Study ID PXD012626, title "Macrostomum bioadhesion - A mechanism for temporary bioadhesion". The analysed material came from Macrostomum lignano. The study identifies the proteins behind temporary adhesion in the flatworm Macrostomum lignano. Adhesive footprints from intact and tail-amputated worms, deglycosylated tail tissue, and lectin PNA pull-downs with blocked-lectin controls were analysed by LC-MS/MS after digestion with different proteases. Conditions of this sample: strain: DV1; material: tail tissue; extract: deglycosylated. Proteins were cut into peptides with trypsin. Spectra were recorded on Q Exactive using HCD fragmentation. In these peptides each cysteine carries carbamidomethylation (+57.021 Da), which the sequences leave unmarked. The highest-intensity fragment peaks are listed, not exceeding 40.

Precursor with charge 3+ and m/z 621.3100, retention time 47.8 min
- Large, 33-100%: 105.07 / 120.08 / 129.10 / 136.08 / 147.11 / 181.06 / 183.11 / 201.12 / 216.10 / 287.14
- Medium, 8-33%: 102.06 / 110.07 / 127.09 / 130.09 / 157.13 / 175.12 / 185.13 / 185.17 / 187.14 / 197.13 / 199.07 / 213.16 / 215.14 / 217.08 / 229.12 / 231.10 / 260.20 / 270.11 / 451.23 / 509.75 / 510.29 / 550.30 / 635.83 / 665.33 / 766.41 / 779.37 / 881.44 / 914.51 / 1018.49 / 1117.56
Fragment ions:
- 147.11: y1 +K
- 260.20: y2 +L
- 187.14: y3(2+) +I
- 635.83: y11(2+)
- 229.12: b2 +EV
- 129.10: y1-H2O
- 130.09: y1-NH3
- 102.06: a1
- 201.12: a2
- 110.07: imm H
- 120.08: imm F
Candidate: EVTDFCAEHGFPVILK
Confidence in the match: 90%
Bonds covered: 5 of 15 | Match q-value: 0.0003 | Neutral mass: 1860.908 Da | Residues whose order the peaks leave open: E1-V2, T3-F5, C6-V13